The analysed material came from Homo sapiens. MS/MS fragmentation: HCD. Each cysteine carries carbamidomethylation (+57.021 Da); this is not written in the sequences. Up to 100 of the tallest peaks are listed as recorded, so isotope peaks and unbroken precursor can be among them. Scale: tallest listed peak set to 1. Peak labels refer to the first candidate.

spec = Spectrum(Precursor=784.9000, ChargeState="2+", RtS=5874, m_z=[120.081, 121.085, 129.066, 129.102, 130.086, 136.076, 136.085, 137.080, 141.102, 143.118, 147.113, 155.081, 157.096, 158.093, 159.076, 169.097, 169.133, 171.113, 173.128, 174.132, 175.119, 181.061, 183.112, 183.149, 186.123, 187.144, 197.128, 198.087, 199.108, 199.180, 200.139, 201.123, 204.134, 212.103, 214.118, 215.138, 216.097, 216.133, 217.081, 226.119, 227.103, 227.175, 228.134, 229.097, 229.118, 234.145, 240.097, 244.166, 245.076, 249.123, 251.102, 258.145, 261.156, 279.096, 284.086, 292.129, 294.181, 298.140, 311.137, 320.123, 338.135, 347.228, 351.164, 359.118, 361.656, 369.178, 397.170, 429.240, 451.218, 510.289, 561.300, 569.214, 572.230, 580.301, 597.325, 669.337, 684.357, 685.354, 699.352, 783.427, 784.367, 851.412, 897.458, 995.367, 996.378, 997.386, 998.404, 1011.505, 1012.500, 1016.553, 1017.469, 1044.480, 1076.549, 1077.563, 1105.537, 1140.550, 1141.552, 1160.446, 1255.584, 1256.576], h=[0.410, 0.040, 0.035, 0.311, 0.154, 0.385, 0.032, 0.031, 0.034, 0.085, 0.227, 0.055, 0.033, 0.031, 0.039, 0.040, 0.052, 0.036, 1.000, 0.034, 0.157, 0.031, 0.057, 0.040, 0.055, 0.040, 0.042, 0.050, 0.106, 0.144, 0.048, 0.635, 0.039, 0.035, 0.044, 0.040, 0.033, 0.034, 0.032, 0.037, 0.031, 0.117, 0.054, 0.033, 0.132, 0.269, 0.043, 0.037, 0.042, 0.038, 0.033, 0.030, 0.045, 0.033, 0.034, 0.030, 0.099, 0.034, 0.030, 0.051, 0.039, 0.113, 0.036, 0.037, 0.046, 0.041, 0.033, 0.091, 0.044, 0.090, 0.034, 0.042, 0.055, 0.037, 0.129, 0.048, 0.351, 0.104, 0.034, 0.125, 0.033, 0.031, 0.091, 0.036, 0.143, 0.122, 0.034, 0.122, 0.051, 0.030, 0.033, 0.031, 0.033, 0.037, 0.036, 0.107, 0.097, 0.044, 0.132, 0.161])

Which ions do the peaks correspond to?
129.102 is y1-H2O, 130.086 is y1-NH3, 136.076 is Imm-Y, 137.080 is Imm-Y M+1, 147.113 is y1, 173.128 is a2, 174.132 is a2 M+1, 183.112 is b2-H2O, 186.123 is internal-NV-CO, 199.180 is internal-LL-CO, 201.123 is b2, 214.118 is internal-NV, 216.133 is y2-H2O, 217.081 is internal-DE-CO, 227.175 is internal-LL, 229.118 is internal-LD, 234.145 is y2, 245.076 is internal-DE, 251.102 is internal-SY, 320.123 is internal-SSY-H2O, 338.135 is internal-SSY, 347.228 is y3, 359.118 is internal-DEN, 451.218 is internal-SSYL, 510.289 is y4, 580.301 is y5-NH3, 597.325 is y5, 684.357 is y6, 685.354 is y6 M+1, 897.458 is y8, 1011.505 is y9, 1012.500 is y9 M+1, 1140.550 is y10, 1141.552 is y10 M+1, 1255.584 is y11

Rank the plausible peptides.
SLLDENNVSSYLSK (good)

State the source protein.
DNA-dependent protein kinase catalytic subunit (PRKDC, P78527), residues 3305 to 3318.

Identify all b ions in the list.
b2.